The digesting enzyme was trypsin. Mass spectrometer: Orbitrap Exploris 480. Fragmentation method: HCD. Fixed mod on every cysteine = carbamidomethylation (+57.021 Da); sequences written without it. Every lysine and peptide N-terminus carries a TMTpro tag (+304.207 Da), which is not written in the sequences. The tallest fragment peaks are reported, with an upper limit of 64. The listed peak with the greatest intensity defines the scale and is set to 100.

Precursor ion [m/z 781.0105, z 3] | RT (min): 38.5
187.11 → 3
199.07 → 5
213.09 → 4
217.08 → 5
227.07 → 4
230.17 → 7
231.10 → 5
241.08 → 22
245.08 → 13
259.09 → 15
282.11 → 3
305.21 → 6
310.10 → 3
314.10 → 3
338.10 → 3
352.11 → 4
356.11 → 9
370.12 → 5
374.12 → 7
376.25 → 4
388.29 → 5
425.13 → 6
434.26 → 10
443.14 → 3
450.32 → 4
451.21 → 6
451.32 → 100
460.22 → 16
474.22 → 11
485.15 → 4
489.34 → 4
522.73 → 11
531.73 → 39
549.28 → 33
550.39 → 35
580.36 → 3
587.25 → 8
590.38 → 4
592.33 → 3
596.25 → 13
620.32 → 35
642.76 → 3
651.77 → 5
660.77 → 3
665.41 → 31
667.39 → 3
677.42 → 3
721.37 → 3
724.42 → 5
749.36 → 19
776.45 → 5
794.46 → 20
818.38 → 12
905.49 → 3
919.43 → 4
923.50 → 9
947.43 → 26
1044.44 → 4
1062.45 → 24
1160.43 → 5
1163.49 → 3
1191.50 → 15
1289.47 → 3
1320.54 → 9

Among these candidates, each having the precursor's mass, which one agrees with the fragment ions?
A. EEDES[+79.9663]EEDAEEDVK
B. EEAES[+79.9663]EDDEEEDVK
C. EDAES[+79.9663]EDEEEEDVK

C - EDAES[+79.9663]EDEEEEDVK. Matching b and y ions: 6 for A, 7 for B and 11 for C.

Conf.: confident, 99%
Fragment annotation:
451.32  y1
550.39  y2
665.41  y3
794.46  y4
923.50  y5
434.26  b1
549.28  b2
620.32  b3
749.36  b4
1160.43  b7
1289.47  b8
776.45  y4-H2O
905.49  y5-H2O
818.38  b5-H3PO4
947.43  b6-H3PO4
1062.45  b7-H3PO4
1191.50  b8-H3PO4
1320.54  b9-H3PO4
592.33  a3
721.37  a4
217.08  int. ED-CO
227.07  int. ED-H2O
231.10  int. EE-CO
241.08  int. EE-H2O
245.08  int. ED
259.09  int. EE
356.11  int. EDE-H2O
374.12  int. EDE
305.21  tag ion